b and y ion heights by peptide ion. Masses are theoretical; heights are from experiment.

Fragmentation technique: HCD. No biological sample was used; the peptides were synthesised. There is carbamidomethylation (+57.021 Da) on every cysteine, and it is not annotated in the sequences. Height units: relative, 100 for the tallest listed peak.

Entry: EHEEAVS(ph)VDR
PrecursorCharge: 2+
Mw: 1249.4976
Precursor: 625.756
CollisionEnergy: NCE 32
x: [175.12, 267.11, 290.15, 389.21, 396.15, 525.19, 556.21, 561.23, 596.23, 655.28, 695.30, 726.32, 855.36, 984.40]
intensity: [30, 100, 8, 10, 38, 12, 9, 9, 10, 2, 4, 8, 6, 10]
assignment: ["y1", "b2", "y2", "y3", "b3", "b4", "y4", "y9^2", "b5", "y5", "b6", "y6", "y7", "y8"]

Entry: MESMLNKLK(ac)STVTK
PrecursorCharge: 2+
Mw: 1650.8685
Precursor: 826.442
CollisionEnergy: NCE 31
x: [147.11, 248.16, 261.09, 348.12, 535.31, 587.36, 652.88, 696.40, 705.41, 818.50, 946.59, 947.47, 1060.64, 1173.72, 1391.79]
intensity: [36, 89, 56, 60, 58, 14, 17, 100, 47, 54, 47, 14, 86, 23, 39]
assignment: ["y1", "y2", "b2", "b3", "y5", "y10^2", "y11^2", "y12^2", "y6", "y7", "y8", "b8", "y9", "y10", "y12"]

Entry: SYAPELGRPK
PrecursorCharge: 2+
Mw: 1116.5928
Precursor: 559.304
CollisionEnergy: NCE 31
x: [244.17, 251.10, 322.14, 398.74, 434.26, 457.29, 515.79, 570.37, 699.41, 796.47, 867.50, 874.44]
intensity: [2, 51, 13, 100, 31, 12, 2, 19, 14, 74, 20, 2]
assignment: ["y2", "b2", "b3", "y7^2", "y8^2", "y4", "y9^2", "y5", "y6", "y7", "y8", "b8"]

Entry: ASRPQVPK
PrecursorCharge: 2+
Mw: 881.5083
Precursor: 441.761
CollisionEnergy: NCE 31
x: [147.11, 159.08, 244.17, 270.65, 315.18, 320.18, 343.23, 368.71, 406.24, 540.29, 568.35, 639.36]
intensity: [17, 2, 100, 10, 11, 3, 4, 3, 2, 39, 5, 80]
assignment: ["y1", "b2", "y2", "b5^2", "b3", "b6^2", "y3", "b7^2", "y7^2", "b5", "y5", "b6"]

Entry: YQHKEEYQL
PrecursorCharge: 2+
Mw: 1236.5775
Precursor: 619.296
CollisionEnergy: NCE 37
x: [132.10, 260.16, 292.13, 408.19, 429.19, 489.72, 557.28, 686.33, 809.40, 815.37, 946.46, 978.43]
intensity: [52, 17, 88, 39, 100, 19, 25, 46, 18, 86, 35, 26]
assignment: ["y1", "y2", "b2", "b6^2", "b3", "b7^2", "b4", "b5", "y6", "b6", "y7", "b7"]

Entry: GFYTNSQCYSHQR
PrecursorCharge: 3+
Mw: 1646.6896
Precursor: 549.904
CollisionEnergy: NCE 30
x: [175.12, 205.10, 264.14, 303.18, 368.16, 425.68, 440.24, 469.21, 489.71, 527.27, 533.23, 590.25, 640.78, 690.33, 722.31, 850.36, 978.42, 1065.45, 1179.50]
intensity: [11, 19, 1, 16, 5, 5, 16, 3, 6, 30, 31, 62, 100, 25, 87, 42, 17, 22, 9]
assignment: ["y1", "b2", "y4^2", "y2", "b3", "y6^2", "y3", "b4", "y7^2", "y4", "y8^2", "y9^2", "y10^2", "y5", "y11^2", "y6", "y7", "y8", "y9"]

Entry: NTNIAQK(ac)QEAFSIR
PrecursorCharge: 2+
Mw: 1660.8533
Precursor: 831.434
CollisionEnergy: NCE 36
x: [175.12, 216.10, 288.20, 330.14, 375.24, 443.22, 514.26, 522.30, 593.34, 642.32, 722.38, 850.44, 1020.55, 1148.61, 1219.64, 1332.73, 1446.77]
intensity: [25, 100, 6, 24, 18, 11, 3, 14, 30, 1, 18, 31, 35, 32, 74, 12, 7]
assignment: ["y1", "b2", "y2", "b3", "y3", "b4", "b5", "y4", "y5", "b6", "y6", "y7", "y8", "y9", "y10", "y11", "y12"]

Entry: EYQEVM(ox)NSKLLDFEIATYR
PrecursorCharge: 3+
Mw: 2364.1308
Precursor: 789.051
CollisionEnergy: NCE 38
x: [175.12, 293.11, 338.18, 421.17, 439.23, 510.27, 550.21, 623.35, 684.88, 728.40, 752.39, 858.93, 899.46, 972.99, 1014.49, 1127.57, 1240.66, 1368.75, 1455.78, 1569.83]
intensity: [42, 6, 18, 13, 31, 74, 6, 86, 6, 4, 50, 3, 100, 2, 100, 90, 68, 18, 12, 10]
assignment: ["y1", "b2", "y2", "b3", "y3", "y4", "b4", "y5", "y11^2", "y12^2", "y6", "y14^2", "y7", "y16^2", "y8", "y9", "y10", "y11", "y12", "y13"]

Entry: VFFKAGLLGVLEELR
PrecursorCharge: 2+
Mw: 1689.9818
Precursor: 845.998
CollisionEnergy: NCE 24
x: [175.12, 247.14, 288.20, 394.21, 417.25, 522.31, 546.29, 593.34, 649.40, 650.37, 659.37, 722.93, 758.44, 763.45, 796.46, 815.46, 876.53, 928.55, 933.56, 1032.62, 1041.63, 1098.65, 1145.71, 1169.69, 1274.75, 1297.78, 1403.79, 1444.85]
intensity: [7, 21, 15, 17, 9, 20, 12, 47, 35, 15, 23, 70, 13, 38, 13, 100, 62, 58, 8, 13, 13, 85, 6, 82, 2, 7, 7, 5]
assignment: ["y1", "b2", "y2", "b3", "y3", "b4", "y4", "b5", "y12^2", "b6", "y5", "y13^2", "y6", "b7", "y14^2", "y7", "b8", "y8", "b9", "b10", "y9", "y10", "b11", "y11", "b12", "y12", "b13", "y13"]

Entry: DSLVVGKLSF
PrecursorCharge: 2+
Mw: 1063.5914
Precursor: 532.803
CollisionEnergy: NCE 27
x: [166.09, 203.07, 253.12, 316.15, 366.20, 375.23, 415.22, 431.77, 494.30, 514.29, 551.32, 650.39, 699.40, 749.46, 812.49, 862.54, 899.52]
intensity: [16, 13, 11, 51, 2, 2, 40, 3, 5, 8, 56, 100, 1, 47, 7, 5, 7]
assignment: ["y1", "b2", "y2", "b3", "y3", "y7^2", "b4", "y8^2", "y4", "b5", "y5", "y6", "b7", "y7", "b8", "y8", "b9"]

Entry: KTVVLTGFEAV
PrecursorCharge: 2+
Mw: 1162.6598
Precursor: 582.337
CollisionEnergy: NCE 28
x: [118.09, 189.12, 230.15, 318.17, 329.22, 350.22, 423.76, 428.29, 488.28, 522.26, 523.80, 541.37, 623.30, 642.42, 699.44, 736.39, 835.46, 846.51, 934.52, 975.55, 1046.59]
intensity: [52, 87, 2, 8, 9, 1, 9, 31, 32, 4, 17, 34, 14, 21, 23, 10, 2, 35, 2, 100, 52]
assignment: ["y1", "y2", "b2", "y3", "b3", "b7^2", "b8^2", "b4", "b9^2", "y5", "b10^2", "b5", "y6", "b6", "b7", "y7", "y8", "b8", "y9", "b9", "b10"]

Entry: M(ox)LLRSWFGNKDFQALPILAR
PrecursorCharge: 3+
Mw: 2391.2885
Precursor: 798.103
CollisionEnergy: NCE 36
x: [175.12, 246.16, 261.13, 285.19, 359.24, 374.21, 472.32, 475.75, 530.31, 569.38, 617.34, 636.38, 682.46, 682.84, 753.50, 756.38, 803.42, 881.56, 888.48, 950.49, 1007.51, 1028.63, 1121.56, 1143.65, 1364.68]
intensity: [28, 6, 5, 3, 8, 3, 4, 2, 5, 100, 6, 4, 34, 14, 66, 4, 14, 33, 3, 13, 8, 44, 11, 34, 2]
assignment: ["y1", "y2", "b2", "y5^2", "y3", "b3", "y4", "b7^2", "b4", "y5", "b5", "y11^2", "y6", "b11^2", "y7", "b12^2", "b6", "y8", "y15^2", "b7", "b8", "y9", "b9", "y10", "b11"]